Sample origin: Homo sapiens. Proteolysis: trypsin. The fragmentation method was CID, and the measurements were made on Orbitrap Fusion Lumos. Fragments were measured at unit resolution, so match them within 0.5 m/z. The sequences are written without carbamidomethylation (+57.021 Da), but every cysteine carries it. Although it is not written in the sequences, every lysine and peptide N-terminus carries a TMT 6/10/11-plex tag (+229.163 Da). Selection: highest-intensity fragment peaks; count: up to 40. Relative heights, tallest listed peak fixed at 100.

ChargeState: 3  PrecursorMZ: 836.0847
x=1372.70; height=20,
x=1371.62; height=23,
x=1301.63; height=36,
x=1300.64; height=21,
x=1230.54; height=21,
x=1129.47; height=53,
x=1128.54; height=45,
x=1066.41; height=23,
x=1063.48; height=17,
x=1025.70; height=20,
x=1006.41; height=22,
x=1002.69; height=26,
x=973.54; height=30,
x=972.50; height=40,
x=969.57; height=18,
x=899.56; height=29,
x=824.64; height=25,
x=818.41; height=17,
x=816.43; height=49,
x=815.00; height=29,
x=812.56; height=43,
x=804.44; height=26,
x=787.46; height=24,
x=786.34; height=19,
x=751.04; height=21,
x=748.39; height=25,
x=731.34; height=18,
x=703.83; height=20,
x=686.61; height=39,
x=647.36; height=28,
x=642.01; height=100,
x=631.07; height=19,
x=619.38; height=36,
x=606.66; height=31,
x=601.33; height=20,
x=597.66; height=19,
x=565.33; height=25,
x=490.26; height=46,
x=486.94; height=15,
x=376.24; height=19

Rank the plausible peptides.
  EIEGQWGVTAAEEEEENK (prob. 99%)

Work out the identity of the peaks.
- y1, 376.24
- y2, 490.26
- y3, 619.38
- y4, 748.39
- y6, 1006.41
- b3, 601.33
- b5, 786.34
- b6, 972.50
- b6^2, 486.94
- b8, 1128.54
- b10, 1300.64
- b11, 1371.62
- b11^2, 686.61
- b12^2, 751.04
- y4-NH3, 731.34
- b10-H2O^2, 642.01
- b6 iso1, 973.54
- b11 iso1, 1372.70

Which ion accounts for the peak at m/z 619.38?
The ion y3 accounts for m/z 619.38: the last 3 residues (ENK), charge 1+.

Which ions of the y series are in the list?
y1, y2, y3, y4 and y6.

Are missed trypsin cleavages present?
Missed cleavages: none.

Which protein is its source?
Gamma-tubulin complex component 3 (TUBGCP3, Q96CW5), residues 814 to 831.